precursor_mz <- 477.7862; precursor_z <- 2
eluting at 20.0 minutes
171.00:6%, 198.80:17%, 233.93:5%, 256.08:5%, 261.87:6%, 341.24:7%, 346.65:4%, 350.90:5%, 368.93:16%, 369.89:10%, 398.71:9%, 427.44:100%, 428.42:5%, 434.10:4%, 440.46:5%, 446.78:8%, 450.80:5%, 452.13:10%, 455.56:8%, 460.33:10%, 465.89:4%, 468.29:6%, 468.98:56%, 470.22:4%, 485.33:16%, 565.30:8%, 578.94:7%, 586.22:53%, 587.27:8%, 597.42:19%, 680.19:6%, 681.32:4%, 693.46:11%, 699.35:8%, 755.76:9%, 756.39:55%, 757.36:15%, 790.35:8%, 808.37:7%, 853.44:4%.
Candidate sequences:
  TPGLTPLQK, 0.99
Elemental formula: C43H75N11O13; Theoretical neutral mass: 953.5546 Da; Precursor mass error: +3.4 ppm; Bonds covered: 7 of 8; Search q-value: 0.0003; Observed mass: 953.558 Da
Matched peaks:
171.00:6% a2, 198.80:17% b2, 233.93:5% ?, 256.08:5% b3, 261.87:6% ?, 341.24:7% ?, 346.65:4% ?, 350.90:5% ?, 368.93:16% b4, 369.89:10% ?, 398.71:9% ?, 427.44:100% y8^2, 428.42:5% ?, 434.10:4% ?, 440.46:5% ?, 446.78:8% ?, 450.80:5% ?, 452.13:10% b5-H2O, 455.56:8% ?, 460.33:10% ?, 465.89:4% ?, 468.29:6% y4-NH3, 468.98:56% precursor-H2O^2, 470.22:4% ?, 485.33:16% y4, 565.30:8% ?, 578.94:7% ?, 586.22:53% y5, 587.27:8% y5 13C, 597.42:19% ?, 680.19:6% b7, 681.32:4% ?, 693.46:11% ?, 699.35:8% y6, 755.76:9% ?, 756.39:55% y7, 757.36:15% y7 13C, 790.35:8% b8-H2O, 808.37:7% b8, 853.44:4% y8.

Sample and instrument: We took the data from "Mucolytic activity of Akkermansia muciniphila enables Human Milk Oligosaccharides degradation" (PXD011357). Species sampled: Akkermansia muciniphila ATCC BAA-835. The study asks whether Akkermansia muciniphila can grow on human milk and degrade human milk oligosaccharides using its mucin-degrading enzymes. Label-free proteomics compared cells grown in basal medium with purified mucin (15 h) against cells grown with 10% human milk (48 h), with 4 biological replicates each and each gel lane cut into three slices. The peptides result from digestion with trypsin. Instrument: LTQ Orbitrap (fragmentation by CID). Fragment masses are of low resolution, good to about 0.5 m/z.